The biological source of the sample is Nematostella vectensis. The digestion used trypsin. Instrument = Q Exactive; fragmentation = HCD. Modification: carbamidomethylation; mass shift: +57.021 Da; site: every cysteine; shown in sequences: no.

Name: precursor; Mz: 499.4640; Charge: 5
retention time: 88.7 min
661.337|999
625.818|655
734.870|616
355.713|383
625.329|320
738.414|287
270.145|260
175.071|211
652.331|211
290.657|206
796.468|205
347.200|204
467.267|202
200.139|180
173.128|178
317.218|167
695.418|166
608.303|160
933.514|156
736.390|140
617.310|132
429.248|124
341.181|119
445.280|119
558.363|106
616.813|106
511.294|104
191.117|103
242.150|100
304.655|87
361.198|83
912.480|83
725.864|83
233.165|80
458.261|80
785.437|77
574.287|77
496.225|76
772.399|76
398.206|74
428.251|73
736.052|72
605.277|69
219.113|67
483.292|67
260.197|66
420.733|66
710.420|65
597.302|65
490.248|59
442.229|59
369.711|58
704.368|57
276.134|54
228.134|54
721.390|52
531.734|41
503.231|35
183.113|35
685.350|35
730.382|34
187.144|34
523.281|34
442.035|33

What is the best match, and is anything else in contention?
SSLPDKGINIFAGMEHTHLQGIK
Match confidence: 99%

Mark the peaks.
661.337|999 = y12^2+
625.818|655 = y11^2+
734.870|616 = y13^2+
355.713|383 = n/a
625.329|320 = internal PDKGIN
738.414|287 = n/a
270.145|260 = b3-H2O
175.071|211 = b2
652.331|211 = y12-H2O^2+
290.657|206 = n/a
796.468|205 = y7
347.200|204 = n/a
467.267|202 = y8^2+
200.139|180 = internal IN-CO
173.128|178 = n/a
317.218|167 = y3
695.418|166 = y6
608.303|160 = n/a
933.514|156 = n/a
736.390|140 = y20^3+ iso1
617.310|132 = y11-NH3^2+
429.248|124 = n/a
341.181|119 = internal PDK
445.280|119 = y4
558.363|106 = y5
616.813|106 = y11-H2O^2+
511.294|104 = n/a
191.117|103 = internal FA-CO
242.150|100 = internal LQ
304.655|87 = n/a
361.198|83 = n/a
912.480|83 = b9
725.864|83 = y13-H2O^2+
233.165|80 = n/a
458.261|80 = y8-H2O^2+
785.437|77 = n/a
574.287|77 = n/a
496.225|76 = n/a
772.399|76 = n/a
398.206|74 = internal PDKG
428.251|73 = y4-NH3
736.052|72 = y20^3+
605.277|69 = n/a
219.113|67 = internal FA
483.292|67 = n/a
260.197|66 = y2
420.733|66 = n/a
710.420|65 = n/a
597.302|65 = y10^2+
490.248|59 = y13^3+
442.229|59 = n/a
369.711|58 = n/a
704.368|57 = n/a
276.134|54 = internal FAG
228.134|54 = internal IN
721.390|52 = n/a
531.734|41 = n/a
503.231|35 = n/a
183.113|35 = n/a
685.350|35 = b7
730.382|34 = n/a
187.144|34 = n/a
523.281|34 = n/a
442.035|33 = y20^5+